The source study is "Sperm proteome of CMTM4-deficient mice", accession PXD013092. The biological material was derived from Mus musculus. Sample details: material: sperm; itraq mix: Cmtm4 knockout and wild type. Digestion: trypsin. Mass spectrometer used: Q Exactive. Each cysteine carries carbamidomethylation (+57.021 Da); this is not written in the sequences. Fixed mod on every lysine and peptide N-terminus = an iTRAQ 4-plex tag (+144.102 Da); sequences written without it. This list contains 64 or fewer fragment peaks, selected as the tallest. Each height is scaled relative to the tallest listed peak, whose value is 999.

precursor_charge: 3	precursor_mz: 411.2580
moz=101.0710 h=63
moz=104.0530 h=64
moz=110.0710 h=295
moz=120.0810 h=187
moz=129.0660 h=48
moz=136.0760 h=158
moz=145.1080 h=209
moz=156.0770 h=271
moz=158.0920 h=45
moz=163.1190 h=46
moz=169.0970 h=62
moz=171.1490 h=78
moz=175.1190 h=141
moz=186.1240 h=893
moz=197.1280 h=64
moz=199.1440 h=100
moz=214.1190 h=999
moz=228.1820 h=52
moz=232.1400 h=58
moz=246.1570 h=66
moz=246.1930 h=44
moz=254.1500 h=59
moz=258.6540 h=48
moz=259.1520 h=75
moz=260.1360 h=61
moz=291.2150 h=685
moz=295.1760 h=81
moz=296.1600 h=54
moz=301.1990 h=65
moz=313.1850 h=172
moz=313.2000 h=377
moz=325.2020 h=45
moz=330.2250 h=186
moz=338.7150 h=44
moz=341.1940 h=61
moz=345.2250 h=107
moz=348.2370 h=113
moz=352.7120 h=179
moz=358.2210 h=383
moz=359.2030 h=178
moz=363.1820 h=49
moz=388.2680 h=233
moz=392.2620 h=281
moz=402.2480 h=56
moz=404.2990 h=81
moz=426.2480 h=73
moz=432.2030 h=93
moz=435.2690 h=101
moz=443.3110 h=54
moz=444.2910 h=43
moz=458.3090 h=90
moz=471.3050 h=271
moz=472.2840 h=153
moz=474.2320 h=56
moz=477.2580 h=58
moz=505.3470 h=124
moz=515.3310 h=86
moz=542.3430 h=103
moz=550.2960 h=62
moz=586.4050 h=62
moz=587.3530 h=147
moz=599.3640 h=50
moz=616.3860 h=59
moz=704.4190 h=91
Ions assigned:
| m/z | ion |
|---|---|
| 291.2150 | y1 |
| 392.2620 | y2 |
| 505.3470 | y3 |
| 259.1520 | b2 |
| 358.2210 | b3 |
| 471.3050 | b4 |
| 542.3430 | b5 |
| 599.3640 | b6 |
| 330.2250 | a3 |
| 443.3110 | a4 |
| 616.3860 | prec++ |
| 101.0710 | immonium Q |
| 145.1080 | whole tag |
Matches:
1) GGVLAGQLTK - 0.99
Formula: C49[13C]6H98N14[15N]2O15 | Calculated monoisotopic mass: 1230.7540 Da | Precursor mass error: -1.4 ppm | Intensity explained: 27% | Cleavages seen: 8 of 9 | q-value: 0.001 | Protein: Lysophosphatidic acid phosphatase type 6 (Acp6, Q8BP40) | Taxon: Mus musculus